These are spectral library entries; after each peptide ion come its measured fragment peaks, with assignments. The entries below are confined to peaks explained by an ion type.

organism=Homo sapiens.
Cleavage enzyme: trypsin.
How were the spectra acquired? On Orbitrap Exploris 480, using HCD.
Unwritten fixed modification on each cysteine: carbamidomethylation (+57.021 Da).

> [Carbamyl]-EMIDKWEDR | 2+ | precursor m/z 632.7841
129.113 2 imm R
145.060 21 a1
158.092 3 y1-NH3
159.091 6 imm W
173.055 100 b1
175.118 53 y1
201.123 3 internal ID-CO
229.117 5 internal ID
244.129 14 internal DK
273.120 4 y2-NH3
276.101 7 a2
290.145 28 y2
304.095 35 b2
357.214 3 internal IDK
360.158 8 internal MID
417.174 3 b3
419.186 17 y3
588.239 3 y4-NH3
605.265 52 y4
733.358 44 y5
848.386 87 y6
944.442 2 y7-NH3
961.468 30 y7
1092.506 10 y8
Estimated confidence: strong, 90%